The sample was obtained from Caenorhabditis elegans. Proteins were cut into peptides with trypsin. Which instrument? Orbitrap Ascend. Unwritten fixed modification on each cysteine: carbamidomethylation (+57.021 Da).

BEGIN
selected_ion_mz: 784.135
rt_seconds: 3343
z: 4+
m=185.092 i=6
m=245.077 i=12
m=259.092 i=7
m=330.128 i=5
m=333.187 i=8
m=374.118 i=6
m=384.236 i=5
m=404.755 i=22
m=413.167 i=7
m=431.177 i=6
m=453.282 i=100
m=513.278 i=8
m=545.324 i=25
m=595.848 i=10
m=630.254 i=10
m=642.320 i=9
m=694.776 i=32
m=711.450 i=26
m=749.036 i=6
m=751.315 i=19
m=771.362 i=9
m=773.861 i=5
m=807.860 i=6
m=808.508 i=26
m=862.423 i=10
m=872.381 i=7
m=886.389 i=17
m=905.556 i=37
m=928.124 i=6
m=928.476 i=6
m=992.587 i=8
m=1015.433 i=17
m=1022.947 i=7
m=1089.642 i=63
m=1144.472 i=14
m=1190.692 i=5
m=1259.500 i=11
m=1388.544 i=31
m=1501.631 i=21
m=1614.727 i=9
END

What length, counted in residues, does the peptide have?
Residues: 27.

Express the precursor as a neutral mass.
Result 3132.511 Da; calc: (m/z − 1.00728) × 4.

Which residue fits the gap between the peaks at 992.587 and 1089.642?
The step is 97.055; proline (P) has residue mass 97.053 and matches it.

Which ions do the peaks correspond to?
185.09 is int(PS), 245.08 is int(ED), 259.09 is int(EE), 330.13 is int(EEA), 374.12 is int(EED), 384.24 is b3+, 404.76 is y7++, 431.18 is int(EEAT), 453.28 is y8++, 513.28 is b4+, 545.32 is y10++, 595.85 is y11++, 630.25 is b10++, 642.32 is b5+, 694.78 is b11++, 711.45 is y6+, 751.32 is b12++, 771.36 is b6+, 807.86 is b13++, 808.51 is y7+, 872.38 is b14++, 886.39 is b7+, 905.56 is y8+, 992.59 is y9+, 1015.43 is b8+, 1022.95 is b17++, 1089.64 is y10+, 1144.47 is b9+, 1190.69 is y11+, 1259.50 is b10+, 1388.54 is b11+, 1501.63 is b12+

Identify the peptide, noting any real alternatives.
RQVEEEDEEDELIEEATPSPPPIVVQR (secure)

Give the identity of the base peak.
Peak at m/z 453.282, assigned y8++: the last 8 residues (PPPIVVQR), charge 2+.